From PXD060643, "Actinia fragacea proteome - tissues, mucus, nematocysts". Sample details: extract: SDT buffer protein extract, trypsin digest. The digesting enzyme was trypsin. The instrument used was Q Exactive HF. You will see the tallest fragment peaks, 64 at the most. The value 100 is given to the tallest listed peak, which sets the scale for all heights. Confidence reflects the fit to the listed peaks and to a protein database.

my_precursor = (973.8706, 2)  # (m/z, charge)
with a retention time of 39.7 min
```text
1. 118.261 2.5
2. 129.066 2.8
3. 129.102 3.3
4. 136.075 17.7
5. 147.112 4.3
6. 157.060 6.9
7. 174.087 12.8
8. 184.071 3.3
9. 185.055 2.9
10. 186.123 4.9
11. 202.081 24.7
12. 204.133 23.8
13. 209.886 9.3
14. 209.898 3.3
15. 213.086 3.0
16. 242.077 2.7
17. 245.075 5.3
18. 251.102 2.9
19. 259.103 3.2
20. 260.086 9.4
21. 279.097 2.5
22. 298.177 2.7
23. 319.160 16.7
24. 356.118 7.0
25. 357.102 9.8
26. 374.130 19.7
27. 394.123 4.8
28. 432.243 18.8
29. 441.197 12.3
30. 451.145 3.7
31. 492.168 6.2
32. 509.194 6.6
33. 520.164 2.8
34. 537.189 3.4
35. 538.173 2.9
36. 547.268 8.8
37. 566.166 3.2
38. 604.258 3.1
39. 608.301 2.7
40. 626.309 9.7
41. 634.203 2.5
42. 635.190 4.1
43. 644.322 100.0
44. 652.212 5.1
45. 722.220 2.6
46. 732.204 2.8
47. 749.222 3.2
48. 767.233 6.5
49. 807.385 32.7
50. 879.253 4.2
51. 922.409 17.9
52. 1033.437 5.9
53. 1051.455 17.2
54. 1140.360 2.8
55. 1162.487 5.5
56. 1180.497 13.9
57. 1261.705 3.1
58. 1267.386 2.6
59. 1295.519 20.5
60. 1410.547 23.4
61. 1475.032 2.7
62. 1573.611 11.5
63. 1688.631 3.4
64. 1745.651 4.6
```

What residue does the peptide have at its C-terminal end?
Lysine, i.e. K.

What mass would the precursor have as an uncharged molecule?
Applying (m/z − 1.00728) × 2 yields 1945.727 Da.

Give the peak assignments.
147.112 (y1) | 204.133 (y2) | 319.160 (y3) | 432.243 (y4) | 547.268 (y5) | 644.322 (y6) | 807.385 (y7) | 922.409 (y8) | 1051.455 (y9) | 1180.497 (y10) | 1295.519 (y11) | 1410.547 (y12) | 1573.611 (y13) | 1688.631 (y14) | 1745.651 (y15) | 202.081 (b2) | 259.103 (b3) | 374.130 (b4) | 537.189 (b5) | 652.212 (b6) | 767.233 (b7) | 1140.360 (b10) | 129.102 (y1-H2O) | 186.123 (y2-H2O) | 626.309 (y6-H2O) | 1033.437 (y9-H2O) | 1162.487 (y10-H2O) | 184.071 (b2-H2O) | 185.055 (b2-NH3) | 242.077 (b3-NH3) | 356.118 (b4-H2O) | 357.102 (b4-NH3) | 520.164 (b5-NH3) | 634.203 (b6-H2O) | 635.190 (b6-NH3) | 749.222 (b7-H2O) | 879.253 (b8-NH3) | 174.087 (a2) | 509.194 (a5) | 213.086 (PD internal) | 245.075 (DE internal) | 251.102 (DY-CO internal) | 260.086 (SGD internal) | 279.097 (DY internal) | 394.123 (DYD internal) | 441.197 (PDLD internal) | 451.145 (GDYD internal) | 136.075 (imm Y)

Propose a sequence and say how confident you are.
NSGDYDDEEDYPDLDGK (prob. 0.99)

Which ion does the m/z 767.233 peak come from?
At m/z 767.233: b7, corresponding to the first 7 residues (NSGDYDD), charge 1+.

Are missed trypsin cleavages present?
No, none.